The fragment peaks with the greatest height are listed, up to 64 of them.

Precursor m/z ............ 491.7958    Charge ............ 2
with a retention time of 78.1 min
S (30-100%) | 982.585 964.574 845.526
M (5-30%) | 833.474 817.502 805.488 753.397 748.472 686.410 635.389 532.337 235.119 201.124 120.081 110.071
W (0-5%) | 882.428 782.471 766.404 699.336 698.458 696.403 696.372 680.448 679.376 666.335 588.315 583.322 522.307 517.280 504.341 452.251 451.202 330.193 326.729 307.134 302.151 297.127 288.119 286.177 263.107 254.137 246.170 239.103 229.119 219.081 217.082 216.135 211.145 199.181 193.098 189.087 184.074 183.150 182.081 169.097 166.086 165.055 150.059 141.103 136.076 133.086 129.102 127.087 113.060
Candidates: {"HPLLRSLF": 0.50, "HPLIRSLF": 0.50}
Mass alone cannot separate the I and L versions.
Measured neutral mass: 981.577 Da
Fragment ions (best match):
H immonium	110.071
F immonium	120.081
y1	166.086
internal PL-CO	183.150
internal SL	201.124
internal PL	211.145
b2	235.119
b3-H2O	330.193
y4	522.307
y5	635.389
internal PLLRSL	680.448
b6-H2O	686.410
y6	748.472
b7	817.502
y7	845.526
p	982.585

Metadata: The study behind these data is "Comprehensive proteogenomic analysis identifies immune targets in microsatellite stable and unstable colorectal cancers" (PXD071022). The biological source of the sample is Homo sapiens. Sample conditions: material: primary tumor tissue (colon); clinical group: colorectal signet ring cell carcinoma; extract: HLA class I peptides (W6/32 immunoprecipitation). Which protease was used? None; the peptides were measured undigested. Analysis was carried out on Orbitrap Ascend.